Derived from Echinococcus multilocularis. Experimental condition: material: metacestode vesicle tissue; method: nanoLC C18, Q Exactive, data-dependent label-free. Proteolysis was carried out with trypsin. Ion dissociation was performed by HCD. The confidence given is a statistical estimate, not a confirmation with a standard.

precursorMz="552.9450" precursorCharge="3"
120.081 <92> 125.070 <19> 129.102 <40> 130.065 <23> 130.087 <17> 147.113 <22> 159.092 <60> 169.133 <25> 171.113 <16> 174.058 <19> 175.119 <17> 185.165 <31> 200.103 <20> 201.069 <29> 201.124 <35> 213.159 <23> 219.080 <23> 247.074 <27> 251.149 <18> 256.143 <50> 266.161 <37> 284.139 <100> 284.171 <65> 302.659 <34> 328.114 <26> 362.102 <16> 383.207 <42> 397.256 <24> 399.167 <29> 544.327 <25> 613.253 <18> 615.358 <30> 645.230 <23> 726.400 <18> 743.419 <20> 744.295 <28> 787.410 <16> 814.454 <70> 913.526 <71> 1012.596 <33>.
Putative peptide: MDDPWVVAQAFLHK - high
Cleavages seen: 11 of 13 | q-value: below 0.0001 | Organism: Echinococcus multilocularis | Neutral mass: 1655.813 Da | Order not shown by the fragments: M1-D2, P4-W5
Peak labels:
147.113,y1
284.171,y2
397.256,y3
544.327,y4
615.358,y5
743.419,y6
814.454,y7
913.526,y8
1012.596,y9
247.074,b2
362.102,b3
645.230,b5
744.295,b6
129.102,y1-H2O
130.087,y1-NH3
266.161,y2-H2O
219.080,a2
171.113,int VA
200.103,int AQ
251.149,int LH
256.143,int PW-CO
284.139,int PW
328.114,int DDP
383.207,int PWV
399.167,int DPW
120.081,Imm-F
159.092,Imm-W